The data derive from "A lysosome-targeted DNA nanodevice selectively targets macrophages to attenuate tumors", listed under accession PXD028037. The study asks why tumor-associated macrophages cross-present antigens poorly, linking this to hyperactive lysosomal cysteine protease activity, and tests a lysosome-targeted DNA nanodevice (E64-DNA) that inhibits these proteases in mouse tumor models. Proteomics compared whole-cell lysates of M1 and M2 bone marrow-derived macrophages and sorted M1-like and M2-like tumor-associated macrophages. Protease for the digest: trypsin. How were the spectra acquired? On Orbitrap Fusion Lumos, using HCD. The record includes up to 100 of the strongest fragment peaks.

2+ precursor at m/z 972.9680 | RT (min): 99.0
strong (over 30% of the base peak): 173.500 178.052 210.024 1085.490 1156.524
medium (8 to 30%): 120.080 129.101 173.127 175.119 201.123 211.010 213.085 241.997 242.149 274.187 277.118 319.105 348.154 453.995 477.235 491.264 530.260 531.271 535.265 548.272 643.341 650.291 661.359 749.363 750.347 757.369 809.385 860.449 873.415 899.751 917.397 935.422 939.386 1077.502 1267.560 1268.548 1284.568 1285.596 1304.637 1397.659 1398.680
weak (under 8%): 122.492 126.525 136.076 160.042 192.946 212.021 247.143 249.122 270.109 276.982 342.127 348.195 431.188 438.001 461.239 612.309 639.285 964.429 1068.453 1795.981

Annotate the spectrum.
y9 1085.490, y10 1156.524, int(FEA) 348.154, b2 201.123, int(FE) 277.118, b5 548.272, b5-H2O 530.260, a2 173.127, y1-H2O 129.101, y11-NH3 1267.560, b4 477.235, b6-H2O 643.341, y12 1397.659, imm(F) 120.080, y6 757.369, y7 917.397, b8 860.449, y11 1284.568, y4 491.264, b6 661.359, int(LQ) 242.149, b3 348.195, int(FE-CO) 249.122, y9-NH3 1068.453, int(FEAL) 461.239, int(VF) 247.143

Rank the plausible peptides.
TVFEALQAPAC(+57.02)HENMVK (confidence 0.99)

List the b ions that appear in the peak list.
b2, b3, b4, b5, b6 and b8.

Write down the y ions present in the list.
y4, y6, y7, y9, y10, y11 and y12.

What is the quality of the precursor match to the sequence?
The error is -1.0 ppm relative to the theoretical m/z of 972.9690.